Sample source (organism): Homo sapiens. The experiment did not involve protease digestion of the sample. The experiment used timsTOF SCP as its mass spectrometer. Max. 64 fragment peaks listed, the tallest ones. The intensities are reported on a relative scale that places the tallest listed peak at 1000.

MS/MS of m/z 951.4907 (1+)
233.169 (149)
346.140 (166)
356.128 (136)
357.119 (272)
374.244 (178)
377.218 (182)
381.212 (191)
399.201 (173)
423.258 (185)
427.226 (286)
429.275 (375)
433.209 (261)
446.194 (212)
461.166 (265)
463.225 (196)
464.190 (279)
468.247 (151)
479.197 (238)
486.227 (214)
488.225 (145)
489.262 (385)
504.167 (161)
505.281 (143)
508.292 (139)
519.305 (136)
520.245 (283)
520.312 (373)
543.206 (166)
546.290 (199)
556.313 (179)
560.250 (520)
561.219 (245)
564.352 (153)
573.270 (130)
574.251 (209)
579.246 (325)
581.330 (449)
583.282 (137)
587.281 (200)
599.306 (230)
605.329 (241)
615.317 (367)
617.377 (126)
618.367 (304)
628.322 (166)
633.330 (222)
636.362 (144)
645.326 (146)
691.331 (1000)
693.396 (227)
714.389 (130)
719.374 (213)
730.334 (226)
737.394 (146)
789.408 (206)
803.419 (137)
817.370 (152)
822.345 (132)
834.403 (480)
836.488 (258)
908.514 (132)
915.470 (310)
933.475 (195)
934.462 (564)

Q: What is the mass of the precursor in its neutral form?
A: From (m/z − 1.00728) × 1 we get 950.483 Da.

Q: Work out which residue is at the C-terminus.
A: It is valine (V).

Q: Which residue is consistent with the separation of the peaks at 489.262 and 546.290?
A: gap=57.028; residue=glycine (G); residue mass=57.021

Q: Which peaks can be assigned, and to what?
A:
463.23  y5
691.33  y7
374.24  b3
489.26  b4
546.29  b5
633.33  b6
834.40  b8
446.19  y5-NH3
560.25  y6-H2O
561.22  y6-NH3
615.32  b6-H2O
730.33  b7-NH3
817.37  b8-NH3
233.17  a2
605.33  a6
933.48  parent-H2O
934.46  parent-NH3
346.14  internal-GSNS

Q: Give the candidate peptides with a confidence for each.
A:
1. FLLDGSNSV - 0.99